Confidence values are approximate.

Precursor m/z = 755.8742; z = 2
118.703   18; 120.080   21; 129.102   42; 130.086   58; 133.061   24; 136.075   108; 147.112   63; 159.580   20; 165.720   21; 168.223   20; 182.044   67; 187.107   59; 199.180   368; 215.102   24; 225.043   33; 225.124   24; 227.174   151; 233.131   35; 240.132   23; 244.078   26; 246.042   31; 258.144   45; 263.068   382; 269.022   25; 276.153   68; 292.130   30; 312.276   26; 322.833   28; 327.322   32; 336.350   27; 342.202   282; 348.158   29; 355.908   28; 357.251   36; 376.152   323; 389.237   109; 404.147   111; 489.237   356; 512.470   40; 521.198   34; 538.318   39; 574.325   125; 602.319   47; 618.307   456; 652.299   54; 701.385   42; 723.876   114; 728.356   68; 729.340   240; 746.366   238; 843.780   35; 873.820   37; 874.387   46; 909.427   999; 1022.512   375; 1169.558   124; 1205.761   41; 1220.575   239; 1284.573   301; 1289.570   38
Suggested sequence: ILDM[Oxidation]IYQGGDLEK - firm, 99%
Mods: oxidation on M4
Molecular formula: C66H107N15O23S
Error: -3.1 ppm
Explained intensity: 82%
Bonds covered: 9 of 12
Stretches of unproven order: G8-D10
Peak labels: y1 = 147.112, y2 = 276.153, y3 = 389.237, y6 = 618.307, y7 = 746.366, y8 = 909.427, y9 = 1022.512, y11 = 1284.573, b2 = 227.174, b3 = 342.202, b4 = 489.237, b5 = 602.319, y1-H2O = 129.102, y1-NH3 = 130.086, y2-H2O = 258.144, y7-H2O = 728.356, y7-NH3 = 729.340, y11-CH4SO = 1220.575, b5-CH4SO = 538.318, b6-CH4SO = 701.385, a2 = 199.180, a5 = 574.325, p-CH4SO^2+ = 723.876, internal-DM[Oxidation] = 263.068, internal-YQ = 292.130, internal-LDM[Oxidation] = 376.152, imm(Y) = 136.075

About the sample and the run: Sample origin: Homo sapiens. Ion dissociation was performed by HCD.